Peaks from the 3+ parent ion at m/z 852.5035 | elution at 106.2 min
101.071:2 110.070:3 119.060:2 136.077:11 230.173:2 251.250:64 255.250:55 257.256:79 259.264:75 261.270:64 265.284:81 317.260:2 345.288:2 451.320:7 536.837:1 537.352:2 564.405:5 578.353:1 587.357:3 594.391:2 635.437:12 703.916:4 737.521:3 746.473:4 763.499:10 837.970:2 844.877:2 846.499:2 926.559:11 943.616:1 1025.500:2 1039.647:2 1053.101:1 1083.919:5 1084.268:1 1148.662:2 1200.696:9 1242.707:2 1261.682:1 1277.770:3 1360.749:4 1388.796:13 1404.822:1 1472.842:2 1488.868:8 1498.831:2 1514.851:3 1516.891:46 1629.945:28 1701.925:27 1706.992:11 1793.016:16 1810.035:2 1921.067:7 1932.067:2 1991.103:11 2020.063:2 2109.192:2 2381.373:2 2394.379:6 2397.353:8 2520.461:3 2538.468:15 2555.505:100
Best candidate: (+304.21)-K(+304.21)AYTTSQQIYQAIK(+304.21)
Chance of being right: 0.99
Competing matches: none found
Modifications: a TMTpro tag on the N-terminus, a TMTpro tag on K1 and a TMTpro tag on K14 | Calculated mass: 2554.4941 Da | Error: -2.1 ppm | Matched intensity: 28% | Bonds covered: 10 of 13 | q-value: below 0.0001 | Measured neutral mass: 2554.489 Da | Order not fixed by the main ion series: A2-T4, S6-Q7
Identified fragments:
| m/z | ion |
|---|---|
| 451.320 | y1 |
| 564.405 | y2 |
| 635.437 | y3 |
| 763.499 | y4 |
| 926.559 | y5 |
| 1039.647 | y6 |
| 737.521 | b1 |
| 536.837 | b4(2+) |
| 587.357 | b5(2+) |
| 1388.796 | b7 |
| 1629.945 | b9 |
| 1793.016 | b10 |
| 1921.067 | b11 |
| 1053.101 | b13(2+) |
| 746.473 | y4-NH3 |
| 578.353 | b5-H2O(2+) |
| 1498.831 | b8-H2O |
| 943.616 | a3 |
| 846.499 | precursor-H2O(3+) |
| 2555.505 | precursor |
| 101.071 | imm(Q) |
| 136.077 | imm(Y) |

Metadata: This sample is of Cricetulus griseus origin. Experimental condition: run type: fraction series; strain: CHO-K1 GS; material: cells; extract: tryptic peptides, high pH reversed-phase fraction; fraction: fraction 4. The proteins were cleaved with trypsin. Acquisition instrument: timsTOF Pro.